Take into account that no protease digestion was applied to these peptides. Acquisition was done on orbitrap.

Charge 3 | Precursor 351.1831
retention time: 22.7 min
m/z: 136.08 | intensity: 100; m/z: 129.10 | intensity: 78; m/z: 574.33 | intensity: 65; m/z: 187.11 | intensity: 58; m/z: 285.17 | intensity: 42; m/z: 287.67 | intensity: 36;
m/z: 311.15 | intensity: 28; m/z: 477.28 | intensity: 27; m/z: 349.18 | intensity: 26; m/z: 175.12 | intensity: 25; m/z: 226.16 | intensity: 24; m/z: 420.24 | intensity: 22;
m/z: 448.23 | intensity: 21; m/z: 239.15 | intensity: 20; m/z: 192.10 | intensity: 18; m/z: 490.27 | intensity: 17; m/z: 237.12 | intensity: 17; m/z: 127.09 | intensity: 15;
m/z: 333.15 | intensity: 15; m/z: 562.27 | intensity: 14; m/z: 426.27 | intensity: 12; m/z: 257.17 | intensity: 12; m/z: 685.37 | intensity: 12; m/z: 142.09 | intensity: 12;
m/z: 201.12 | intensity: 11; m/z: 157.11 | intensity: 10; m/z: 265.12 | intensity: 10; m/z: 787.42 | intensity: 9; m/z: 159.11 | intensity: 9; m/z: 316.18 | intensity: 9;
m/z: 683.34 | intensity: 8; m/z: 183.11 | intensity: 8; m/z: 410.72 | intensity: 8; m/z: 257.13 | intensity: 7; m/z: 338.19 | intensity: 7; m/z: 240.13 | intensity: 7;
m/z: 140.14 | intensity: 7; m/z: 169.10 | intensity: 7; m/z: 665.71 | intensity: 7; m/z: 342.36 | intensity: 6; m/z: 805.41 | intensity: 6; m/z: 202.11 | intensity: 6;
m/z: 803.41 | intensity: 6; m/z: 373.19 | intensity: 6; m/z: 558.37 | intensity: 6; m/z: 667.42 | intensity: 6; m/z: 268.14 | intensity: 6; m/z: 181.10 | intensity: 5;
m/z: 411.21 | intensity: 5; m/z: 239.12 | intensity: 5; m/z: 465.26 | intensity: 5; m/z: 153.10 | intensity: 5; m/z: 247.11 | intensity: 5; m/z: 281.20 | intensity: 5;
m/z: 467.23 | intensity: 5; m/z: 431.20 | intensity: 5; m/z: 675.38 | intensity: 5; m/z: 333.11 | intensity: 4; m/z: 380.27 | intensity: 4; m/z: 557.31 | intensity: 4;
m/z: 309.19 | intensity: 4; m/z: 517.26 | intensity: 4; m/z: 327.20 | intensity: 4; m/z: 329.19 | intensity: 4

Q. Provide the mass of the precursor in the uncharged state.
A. By the relation M = (m/z − 1.00728) × 3, M is 1050.527 Da.

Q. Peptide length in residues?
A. The peptide is 8 residues long.

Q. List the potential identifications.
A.
* RQYNPKM(ox)V (highly likely, 95%)

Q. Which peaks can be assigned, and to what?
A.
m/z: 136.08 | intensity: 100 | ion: immonium Y; m/z: 129.10 | intensity: 78 | ion: unknown; m/z: 574.33 | intensity: 65 | ion: unknown; m/z: 187.11 | intensity: 58 | ion: unknown; m/z: 285.17 | intensity: 42 | ion: b2; m/z: 287.67 | intensity: 36 | ion: unknown;
m/z: 311.15 | intensity: 28 | ion: unknown; m/z: 477.28 | intensity: 27 | ion: unknown; m/z: 349.18 | intensity: 26 | ion: unknown; m/z: 175.12 | intensity: 25 | ion: unknown; m/z: 226.16 | intensity: 24 | ion: unknown; m/z: 420.24 | intensity: 22 | ion: a3;
m/z: 448.23 | intensity: 21 | ion: b3; m/z: 239.15 | intensity: 20 | ion: unknown; m/z: 192.10 | intensity: 18 | ion: unknown; m/z: 490.27 | intensity: 17 | ion: y4; m/z: 237.12 | intensity: 17 | ion: y4-17^2; m/z: 127.09 | intensity: 15 | ion: unknown;
m/z: 333.15 | intensity: 15 | ion: unknown; m/z: 562.27 | intensity: 14 | ion: b4; m/z: 426.27 | intensity: 12 | ion: y4-64; m/z: 257.17 | intensity: 12 | ion: a2; m/z: 685.37 | intensity: 12 | ion: unknown; m/z: 142.09 | intensity: 12 | ion: unknown;
m/z: 201.12 | intensity: 11 | ion: y2-64; m/z: 157.11 | intensity: 10 | ion: unknown; m/z: 265.12 | intensity: 10 | ion: y2; m/z: 787.42 | intensity: 9 | ion: b6; m/z: 159.11 | intensity: 9 | ion: unknown; m/z: 316.18 | intensity: 9 | ion: unknown;
m/z: 683.34 | intensity: 8 | ion: unknown; m/z: 183.11 | intensity: 8 | ion: unknown; m/z: 410.72 | intensity: 8 | ion: unknown; m/z: 257.13 | intensity: 7 | ion: unknown; m/z: 338.19 | intensity: 7 | ion: unknown; m/z: 240.13 | intensity: 7 | ion: unknown;
m/z: 140.14 | intensity: 7 | ion: unknown; m/z: 169.10 | intensity: 7 | ion: unknown; m/z: 665.71 | intensity: 7 | ion: unknown; m/z: 342.36 | intensity: 6 | ion: unknown; m/z: 805.41 | intensity: 6 | ion: unknown; m/z: 202.11 | intensity: 6 | ion: y5^3;
m/z: 803.41 | intensity: 6 | ion: unknown; m/z: 373.19 | intensity: 6 | ion: internal-PKM(ox); m/z: 558.37 | intensity: 6 | ion: unknown; m/z: 667.42 | intensity: 6 | ion: unknown; m/z: 268.14 | intensity: 6 | ion: b2-17; m/z: 181.10 | intensity: 5 | ion: unknown;
m/z: 411.21 | intensity: 5 | ion: unknown; m/z: 239.12 | intensity: 5 | ion: unknown; m/z: 465.26 | intensity: 5 | ion: unknown; m/z: 153.10 | intensity: 5 | ion: unknown; m/z: 247.11 | intensity: 5 | ion: unknown; m/z: 281.20 | intensity: 5 | ion: unknown;
m/z: 467.23 | intensity: 5 | ion: unknown; m/z: 431.20 | intensity: 5 | ion: b3-17; m/z: 675.38 | intensity: 5 | ion: unknown; m/z: 333.11 | intensity: 4 | ion: unknown; m/z: 380.27 | intensity: 4 | ion: unknown; m/z: 557.31 | intensity: 4 | ion: unknown;
m/z: 309.19 | intensity: 4 | ion: unknown; m/z: 517.26 | intensity: 4 | ion: unknown; m/z: 327.20 | intensity: 4 | ion: unknown; m/z: 329.19 | intensity: 4 | ion: unknown